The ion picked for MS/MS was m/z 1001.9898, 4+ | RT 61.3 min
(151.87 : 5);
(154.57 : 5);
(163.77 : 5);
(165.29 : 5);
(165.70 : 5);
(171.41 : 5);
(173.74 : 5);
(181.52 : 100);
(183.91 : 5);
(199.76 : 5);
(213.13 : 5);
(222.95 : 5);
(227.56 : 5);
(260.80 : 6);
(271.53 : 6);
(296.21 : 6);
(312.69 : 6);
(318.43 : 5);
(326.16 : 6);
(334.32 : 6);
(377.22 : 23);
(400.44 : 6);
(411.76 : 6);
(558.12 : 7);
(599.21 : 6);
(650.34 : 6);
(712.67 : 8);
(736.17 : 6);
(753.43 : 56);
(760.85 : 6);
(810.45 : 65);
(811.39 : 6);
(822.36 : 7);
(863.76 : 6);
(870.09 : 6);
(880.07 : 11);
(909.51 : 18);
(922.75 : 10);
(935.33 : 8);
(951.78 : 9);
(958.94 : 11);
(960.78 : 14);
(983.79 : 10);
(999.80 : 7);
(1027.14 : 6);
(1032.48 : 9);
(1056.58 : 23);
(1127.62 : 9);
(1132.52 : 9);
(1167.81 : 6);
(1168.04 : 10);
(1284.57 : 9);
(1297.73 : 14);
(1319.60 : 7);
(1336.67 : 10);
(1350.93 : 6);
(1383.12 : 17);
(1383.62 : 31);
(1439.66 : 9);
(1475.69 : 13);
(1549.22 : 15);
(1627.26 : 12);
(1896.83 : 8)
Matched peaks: 753.43 = y7 | 377.22 = y7++ | 810.45 = y8 | 909.51 = y9 | 1056.58 = y10 | 1127.62 = y11 | 1297.73 = y13 | 958.94 = b19++ | 1032.48 = b20++ | 1132.52 = b22++ | 1168.04 = b23++ | 1383.12 = b28++ | 1439.66 = b29++ | 983.79 = b30+++ | 1383.62 = b28++ isotope
Suggested sequence: RSGADSVHPGYGFLSENAAFAEAC(cam)AAAGLAFVGPPAEAIR
Certainty: 0.90
Could also be: n/a
Mods: carbamidomethylation on C24
Error: +0.6 ppm
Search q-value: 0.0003
Protein match: Uncharacterized protein (CHLRE_06g278098v5, A0A2K3DNT9)
Residues: 72-111
Taxon: Chlamydomonas reinhardtii
Residues the ladder does not order: R1-A19, A21-E22, C24-A27, P34-R40

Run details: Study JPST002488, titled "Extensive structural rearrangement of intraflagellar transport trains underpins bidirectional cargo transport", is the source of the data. This sample is of Chlamydomonas reinhardtii origin. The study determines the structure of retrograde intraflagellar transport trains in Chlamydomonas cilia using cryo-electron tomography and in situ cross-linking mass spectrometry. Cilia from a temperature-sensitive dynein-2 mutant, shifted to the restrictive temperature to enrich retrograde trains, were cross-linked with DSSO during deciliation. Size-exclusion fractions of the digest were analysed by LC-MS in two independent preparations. Sample conditions: strain: CC-4422 (dhc1b-3, mt+); genotype: dhc1b-3 temperature-sensitive dynein-2 heavy chain mutant; material: cilia; treatment: 34 °C for 10 hours, in situ DSSO cross-linking; medium: Tris-acetate-phosphate (TAP); extract: DSSO cross-linked peptides, size exclusion chromatography fraction; fraction: SEC B2. Digestion of the proteins employed trypsin. These spectra were measured on Orbitrap Eclipse.